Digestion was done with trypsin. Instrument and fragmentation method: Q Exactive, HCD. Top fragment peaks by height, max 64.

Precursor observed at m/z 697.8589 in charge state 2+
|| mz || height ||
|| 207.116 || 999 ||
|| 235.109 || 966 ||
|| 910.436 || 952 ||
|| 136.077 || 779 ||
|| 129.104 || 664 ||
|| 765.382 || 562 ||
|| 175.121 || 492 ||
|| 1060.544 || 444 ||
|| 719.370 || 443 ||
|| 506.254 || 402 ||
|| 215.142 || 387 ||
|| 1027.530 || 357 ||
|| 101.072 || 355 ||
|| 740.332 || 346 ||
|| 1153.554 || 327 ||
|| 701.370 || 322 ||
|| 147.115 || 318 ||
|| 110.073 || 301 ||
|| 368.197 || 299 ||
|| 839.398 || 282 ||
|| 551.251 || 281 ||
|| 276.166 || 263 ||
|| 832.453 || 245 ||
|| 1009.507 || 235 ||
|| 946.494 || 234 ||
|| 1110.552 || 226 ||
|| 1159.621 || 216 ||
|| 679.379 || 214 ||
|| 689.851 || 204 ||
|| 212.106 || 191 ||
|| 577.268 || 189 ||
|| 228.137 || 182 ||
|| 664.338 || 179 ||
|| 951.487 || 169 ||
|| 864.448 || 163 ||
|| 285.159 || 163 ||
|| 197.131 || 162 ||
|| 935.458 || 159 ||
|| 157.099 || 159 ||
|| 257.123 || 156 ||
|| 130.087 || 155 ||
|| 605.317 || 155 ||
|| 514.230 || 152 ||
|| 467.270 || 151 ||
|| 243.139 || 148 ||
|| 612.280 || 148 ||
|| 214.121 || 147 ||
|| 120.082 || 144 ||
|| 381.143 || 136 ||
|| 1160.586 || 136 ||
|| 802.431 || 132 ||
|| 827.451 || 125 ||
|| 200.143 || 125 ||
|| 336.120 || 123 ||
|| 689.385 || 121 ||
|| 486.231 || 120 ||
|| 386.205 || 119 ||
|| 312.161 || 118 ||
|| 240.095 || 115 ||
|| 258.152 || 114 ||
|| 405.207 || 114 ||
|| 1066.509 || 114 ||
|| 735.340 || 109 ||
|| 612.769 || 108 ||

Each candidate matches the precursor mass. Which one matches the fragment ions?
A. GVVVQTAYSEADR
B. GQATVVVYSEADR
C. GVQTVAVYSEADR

C

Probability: 0.99
Fragment matches:
ion	m/z
y1	175.121
y5	577.268
y6	740.332
y7	839.398
y8	910.436
y9	1009.507
y10	1110.552
b2	157.099
b3	285.159
b4	386.205
b4-H2O	368.197
b5-H2O	467.270
a2	129.104
Q immonium	101.072
Y immonium	136.077